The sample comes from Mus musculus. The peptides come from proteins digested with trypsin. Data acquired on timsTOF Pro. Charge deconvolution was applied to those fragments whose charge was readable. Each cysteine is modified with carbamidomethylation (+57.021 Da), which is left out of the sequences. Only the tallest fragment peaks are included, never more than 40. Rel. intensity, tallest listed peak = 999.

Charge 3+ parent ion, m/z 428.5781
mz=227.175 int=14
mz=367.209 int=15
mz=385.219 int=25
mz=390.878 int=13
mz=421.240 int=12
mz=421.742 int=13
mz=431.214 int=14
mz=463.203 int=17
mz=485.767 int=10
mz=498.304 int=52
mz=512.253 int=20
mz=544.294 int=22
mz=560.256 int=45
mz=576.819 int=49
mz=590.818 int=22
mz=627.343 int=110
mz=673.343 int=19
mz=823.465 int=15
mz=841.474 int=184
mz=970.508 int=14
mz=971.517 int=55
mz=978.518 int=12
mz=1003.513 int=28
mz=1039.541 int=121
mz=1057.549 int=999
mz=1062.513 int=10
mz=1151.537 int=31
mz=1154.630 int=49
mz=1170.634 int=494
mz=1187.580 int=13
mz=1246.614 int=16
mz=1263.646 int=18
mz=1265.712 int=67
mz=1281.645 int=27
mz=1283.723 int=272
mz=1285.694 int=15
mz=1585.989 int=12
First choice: LLSEK(+86.04)EIHTK (prob. 90%)
Modified residues: hydroxyisobutyrylation on K5
Elemental formula: C57H98N14O19
Theoretical neutral mass: 1282.7133 Da
Mass error: -0.6 ppm
Matched intensity: 84%
Cleavages seen: 7 of 9
Protein match: Nucleoprotein TPR (Tpr, F6ZDS4)
Taxon: Mus musculus
Stretches of unproven order: H8-K10
Interpreted peaks:
y3 385.219
y4 498.304
y5 627.343
y6 841.474
y6 2+ 421.240
y7 2+ 485.767
y8 1057.549
y9 1170.634
b2 227.175
y3-H2O 367.209
y6-H2O 823.465
y8-H2O 1039.541
y9-H2O 2+ 576.819
prec 1283.723
SEK(+86.04) internal 431.214
LSEK(+86.04) internal 544.294
SEK(+86.04)E internal 560.256